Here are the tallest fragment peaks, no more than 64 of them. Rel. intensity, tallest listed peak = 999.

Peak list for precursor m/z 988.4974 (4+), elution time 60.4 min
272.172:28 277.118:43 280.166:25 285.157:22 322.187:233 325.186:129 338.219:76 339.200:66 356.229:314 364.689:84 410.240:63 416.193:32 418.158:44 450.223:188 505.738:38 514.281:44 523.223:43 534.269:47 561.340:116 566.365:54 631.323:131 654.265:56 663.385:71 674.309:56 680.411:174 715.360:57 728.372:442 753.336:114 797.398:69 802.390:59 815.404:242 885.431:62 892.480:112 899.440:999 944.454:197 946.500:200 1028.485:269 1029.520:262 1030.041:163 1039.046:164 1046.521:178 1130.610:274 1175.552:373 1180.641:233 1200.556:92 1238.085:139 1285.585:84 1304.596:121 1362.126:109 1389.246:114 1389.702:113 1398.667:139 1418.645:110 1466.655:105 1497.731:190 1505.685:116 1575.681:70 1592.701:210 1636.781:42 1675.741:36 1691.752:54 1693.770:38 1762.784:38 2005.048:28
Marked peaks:
m/z 514.281: y4
m/z 715.360: y6 +NS
m/z 802.390: y7 +S
m/z 899.440: y8 +P
m/z 450.223: y8^2
m/z 1028.485: y9 +E
m/z 1175.552: y10 +F
m/z 1304.596: y11 +E
m/z 1418.645: y12 +N
m/z 1505.685: y13 +S
m/z 753.336: y13^2
m/z 1592.701: y14 +S
m/z 1691.752: y15 +V
m/z 1762.784: y16 +A
m/z 1238.085: y23^2
m/z 356.229: b3 +KQV
m/z 566.365: b5 +PL
m/z 680.411: b6 +N
m/z 892.480: b8 +PD
m/z 946.500: b17^2
m/z 1130.610: b21^2
m/z 505.738: y9-H2O^2
m/z 1575.681: y14-NH3
m/z 338.219: b3-H2O
m/z 339.200: b3-NH3
m/z 663.385: b6-NH3
m/z 1030.041: b19-NH3^2
m/z 277.118: internal-EF
m/z 325.186: internal-QVP
m/z 416.193: internal-PGNF
m/z 418.158: internal-SSNE
m/z 523.223: internal-PSNSH
m/z 654.265: internal-PSNSHM
Best hit: KQVPLNPDLNQTKPGNFPSLAVSSNEFEPSNSHMVK - near certain, 99%
Mods: none; Calculated monoisotopic mass: 3949.9633 Da; Precursor error: -0.7 ppm; Share of listed intensity explained: 56%; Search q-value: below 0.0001; Protein match: Polycomb protein Suz12 (Suz12, Q80U70); Organism: Mus musculus

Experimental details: Sample organism: Mus musculus. Recorded for this sample: material: nuclear extract; extract: GFP-trap immunoprecipitate. Proteolysis was carried out with trypsin. Instrument: Q Exactive HF-X, HCD.